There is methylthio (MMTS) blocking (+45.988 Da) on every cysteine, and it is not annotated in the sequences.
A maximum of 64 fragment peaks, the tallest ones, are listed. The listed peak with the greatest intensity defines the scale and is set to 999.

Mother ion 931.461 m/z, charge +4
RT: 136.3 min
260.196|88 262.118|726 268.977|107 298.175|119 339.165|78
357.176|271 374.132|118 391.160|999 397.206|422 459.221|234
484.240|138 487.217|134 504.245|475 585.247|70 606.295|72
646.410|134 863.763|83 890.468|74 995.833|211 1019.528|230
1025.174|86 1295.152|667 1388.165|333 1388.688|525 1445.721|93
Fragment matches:
260.20: y2
262.12: b2
298.18: int. SPI
339.17: int. NEL-H2O
357.18: int. NEL
374.13: b3-NH3
391.16: b3
397.21: int. PIGE
459.22: int. SNKE
487.22: b4-NH3
504.25: b4
585.25: int. PTQEE
646.41: y6
863.76: y23 3+
890.47: y8
995.83: y27 3+
1019.53: y9
1295.15: y23 2+
1388.17: y25 2+
Ranking:
- FNELFSPIGEPTQEEALKSEQSNKEEDVSSLIK: 90%
Modifications: none; Elemental formula: C162H256N40O60; Explained intensity: 84%; Backbone bonds with an ion: 10 of 32; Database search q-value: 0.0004; Neutral mass: 3721.815 Da; Order taken from the database: F1-N2, F5-S6, P7-I8, G9-E10, P11-K24, E26-D27, V28-L31, I32-K33

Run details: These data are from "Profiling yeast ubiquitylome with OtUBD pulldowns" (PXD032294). The sample analysed here came from Saccharomyces cerevisiae. The sample: material: whole cell lysate, affinity pulldown eluate; medium: YPD; time: mid-exponential phase. Proteins were subjected to digestion with trypsin. Instrument: Q Exactive.